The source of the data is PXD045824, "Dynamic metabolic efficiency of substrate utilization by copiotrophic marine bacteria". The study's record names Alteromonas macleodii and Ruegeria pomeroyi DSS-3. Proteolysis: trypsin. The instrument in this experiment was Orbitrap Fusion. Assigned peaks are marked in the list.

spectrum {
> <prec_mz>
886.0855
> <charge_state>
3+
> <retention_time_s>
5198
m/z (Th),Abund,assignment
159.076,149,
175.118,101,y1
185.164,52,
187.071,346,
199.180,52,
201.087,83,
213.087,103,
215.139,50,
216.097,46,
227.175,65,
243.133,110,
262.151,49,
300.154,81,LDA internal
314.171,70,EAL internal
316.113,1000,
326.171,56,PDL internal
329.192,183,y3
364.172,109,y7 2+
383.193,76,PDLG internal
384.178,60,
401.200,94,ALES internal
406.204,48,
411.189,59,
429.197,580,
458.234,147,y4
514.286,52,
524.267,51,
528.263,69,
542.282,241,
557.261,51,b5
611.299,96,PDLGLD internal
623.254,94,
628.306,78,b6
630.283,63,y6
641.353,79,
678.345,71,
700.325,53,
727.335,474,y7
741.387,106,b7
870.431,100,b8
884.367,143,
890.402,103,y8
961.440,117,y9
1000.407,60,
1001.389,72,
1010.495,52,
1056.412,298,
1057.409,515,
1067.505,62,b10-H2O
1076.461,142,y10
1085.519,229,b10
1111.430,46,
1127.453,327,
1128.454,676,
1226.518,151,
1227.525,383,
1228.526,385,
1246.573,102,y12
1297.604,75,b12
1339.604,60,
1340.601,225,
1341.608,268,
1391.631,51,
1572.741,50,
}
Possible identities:
1. AREAEALESQPDLGLDAYPGDEPGR 99%
Mods: none
Theoretical neutral mass: 2655.2413 Da
Error: -2.5 ppm
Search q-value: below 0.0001
Measured neutral mass: 2655.235 Da
Order taken from the database: A1-E5, S9-Q10, P11-D12, G14-L15, G20-D21, P23-G24